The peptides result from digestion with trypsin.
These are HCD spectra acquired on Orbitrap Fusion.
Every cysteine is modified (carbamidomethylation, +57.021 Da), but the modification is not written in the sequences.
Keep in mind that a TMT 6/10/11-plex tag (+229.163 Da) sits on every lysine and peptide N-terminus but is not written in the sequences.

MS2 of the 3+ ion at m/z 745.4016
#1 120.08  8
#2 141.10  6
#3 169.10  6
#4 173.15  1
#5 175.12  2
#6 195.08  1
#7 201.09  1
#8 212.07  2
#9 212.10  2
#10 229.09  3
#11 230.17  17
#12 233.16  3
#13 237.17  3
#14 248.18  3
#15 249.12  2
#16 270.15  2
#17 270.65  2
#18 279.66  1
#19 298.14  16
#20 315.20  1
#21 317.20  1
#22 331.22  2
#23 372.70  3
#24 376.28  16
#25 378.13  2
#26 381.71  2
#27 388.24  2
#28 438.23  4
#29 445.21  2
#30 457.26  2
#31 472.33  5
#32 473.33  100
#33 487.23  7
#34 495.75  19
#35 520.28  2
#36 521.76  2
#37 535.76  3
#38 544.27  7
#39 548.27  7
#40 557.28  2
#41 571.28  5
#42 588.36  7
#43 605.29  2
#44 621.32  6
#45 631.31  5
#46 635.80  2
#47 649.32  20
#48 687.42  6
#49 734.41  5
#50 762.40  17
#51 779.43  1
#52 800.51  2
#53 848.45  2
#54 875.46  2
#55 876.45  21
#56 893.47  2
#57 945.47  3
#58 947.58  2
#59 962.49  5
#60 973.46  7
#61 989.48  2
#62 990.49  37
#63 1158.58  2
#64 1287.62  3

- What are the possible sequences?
  TGCTINNPAEFIVDPK
ID confidence: 0.99

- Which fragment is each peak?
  {"imm(F)": 120.08, "internal-PA-CO": 141.10, "internal-PA": 169.10, "internal-AE": 201.09, "internal-NP": 212.10, "internal-NN": 229.09, "cleaved tag": 230.17, "y2²⁺": 237.17, "internal-PAE": 298.14, "b1": 331.22, "y1": 376.28, "b2": 388.24, "internal-PAEF": 445.21, "y2": 473.33, "a3": 520.28, "b3": 548.27, "y3": 588.36, "a4": 621.32, "b4-H2O": 631.31, "b4": 649.32, "y4": 687.42, "a5": 734.41, "b5": 762.40, "y5": 800.51, "a6": 848.45, "b6": 876.45, "y6": 947.58, "a7": 962.49, "b7-NH3": 973.46, "b7": 990.49, "b9": 1158.58, "b10": 1287.62}

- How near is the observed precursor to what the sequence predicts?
  The m/z should be 745.4012 in theory, so the error is +0.5 ppm.

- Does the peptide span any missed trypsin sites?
  There are none.

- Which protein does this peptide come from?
  Filamin B (Flnb, A0A0G2JXT8), residues 658 to 673.

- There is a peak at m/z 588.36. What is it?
  m/z 588.36 is y3: the last 3 residues (DPK), charge 1+.